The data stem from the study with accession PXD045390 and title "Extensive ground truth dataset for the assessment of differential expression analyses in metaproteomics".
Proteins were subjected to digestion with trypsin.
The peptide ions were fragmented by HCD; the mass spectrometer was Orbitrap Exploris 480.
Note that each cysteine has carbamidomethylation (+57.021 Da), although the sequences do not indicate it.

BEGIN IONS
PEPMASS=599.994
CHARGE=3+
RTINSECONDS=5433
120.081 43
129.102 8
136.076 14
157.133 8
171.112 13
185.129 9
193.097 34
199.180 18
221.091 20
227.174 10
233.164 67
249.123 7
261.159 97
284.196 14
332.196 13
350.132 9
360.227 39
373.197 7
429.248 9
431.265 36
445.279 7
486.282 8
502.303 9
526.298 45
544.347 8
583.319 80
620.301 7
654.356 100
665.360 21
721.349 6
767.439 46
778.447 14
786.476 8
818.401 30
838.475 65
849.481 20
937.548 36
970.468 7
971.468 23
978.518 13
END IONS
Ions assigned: 171.112 is b2 | 620.301 is y6 | 721.349 is y7 | 818.401 is y8
Top hit: VAGQVEAILVPTASGETR
Match confidence: 60%
Precursor neutral mass: 1796.960 Da
Likely interfering peptide: FLVAIAGPPGAGK [z=2] - 261.159 is b2 | 360.227 is b3 | 429.248 is y5 | 431.265 is b4 | 526.298 is y6 | 544.347 is b5 | 583.319 is y7 | 654.356 is y8 | 767.439 is y9 | 838.475 is y10 | 937.548 is y11